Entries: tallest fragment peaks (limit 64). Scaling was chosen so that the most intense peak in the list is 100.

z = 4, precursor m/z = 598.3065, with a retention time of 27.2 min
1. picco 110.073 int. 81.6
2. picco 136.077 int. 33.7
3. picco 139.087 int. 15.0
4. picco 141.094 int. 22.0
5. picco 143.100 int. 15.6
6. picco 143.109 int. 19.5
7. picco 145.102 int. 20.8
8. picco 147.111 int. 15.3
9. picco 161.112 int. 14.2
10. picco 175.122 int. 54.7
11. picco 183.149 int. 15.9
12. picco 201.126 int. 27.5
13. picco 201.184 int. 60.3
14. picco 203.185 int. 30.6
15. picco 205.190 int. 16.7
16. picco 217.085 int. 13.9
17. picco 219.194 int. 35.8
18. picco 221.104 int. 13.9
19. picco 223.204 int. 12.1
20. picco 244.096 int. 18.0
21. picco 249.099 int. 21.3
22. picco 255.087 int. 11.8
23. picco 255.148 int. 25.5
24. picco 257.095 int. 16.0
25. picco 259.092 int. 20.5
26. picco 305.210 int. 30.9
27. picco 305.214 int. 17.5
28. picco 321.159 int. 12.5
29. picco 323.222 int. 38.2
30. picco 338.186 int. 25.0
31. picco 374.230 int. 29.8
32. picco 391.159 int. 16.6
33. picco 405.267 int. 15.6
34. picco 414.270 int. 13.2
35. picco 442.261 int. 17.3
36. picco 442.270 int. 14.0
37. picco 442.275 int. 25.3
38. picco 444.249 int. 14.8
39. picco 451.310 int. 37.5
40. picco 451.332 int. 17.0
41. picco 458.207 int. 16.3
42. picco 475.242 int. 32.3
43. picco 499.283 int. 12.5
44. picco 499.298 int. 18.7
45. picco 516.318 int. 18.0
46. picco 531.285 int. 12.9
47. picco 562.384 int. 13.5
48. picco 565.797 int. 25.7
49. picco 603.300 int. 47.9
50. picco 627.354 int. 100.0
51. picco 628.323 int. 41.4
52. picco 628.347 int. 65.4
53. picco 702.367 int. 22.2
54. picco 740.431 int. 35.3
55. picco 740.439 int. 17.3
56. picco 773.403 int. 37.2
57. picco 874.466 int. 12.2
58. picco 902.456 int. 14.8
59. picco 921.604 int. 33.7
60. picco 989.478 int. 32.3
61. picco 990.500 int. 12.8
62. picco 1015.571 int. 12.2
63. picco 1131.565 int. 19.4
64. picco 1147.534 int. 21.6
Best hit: [+304.2054]-HGQLFQDISASEAVQHYR
Reliability: high
Theoretical neutral mass: 2389.2082 Da | Precursor error: -4.7 ppm | Share of listed intensity explained: 43% | Cleavages seen: 16 of 17 | From protein: NLR family member X1 (NLRX1, A0ABI7XRU9) | Protein's organism: Felis catus | Order not fixed by the main ion series: S9-A10
Ions assigned: b3+ = 627.354 | imm(H) = 110.073 | y1+ = 175.122 | y4+ = 603.300 | y6+ = 773.403 | imm(Y) = 136.077 | y8+ = 989.478 | y3+ = 475.242 | b7++ = 565.797 | y2+ = 338.186 | y5+ = 702.367 | y10+ = 1147.534 | b2+ = 499.298 | intact tag = 305.214 | b4+ = 740.439 | int(FQD) = 391.159 | y3-NH3+ = 458.207 | y7+ = 902.456 | b5++ = 444.249 | b1+ = 442.270 | a1+ = 414.270 | y2-NH3+ = 321.159 | b6-H2O++ = 499.283 | b6+ = 1015.571

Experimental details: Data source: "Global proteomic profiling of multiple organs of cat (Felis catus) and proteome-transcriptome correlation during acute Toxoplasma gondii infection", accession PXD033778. The biological source of the sample is Felis catus. Recorded for this sample: time: 7 days post-infection. Digestion of the proteins employed trypsin. Measured on TripleTOF 5600.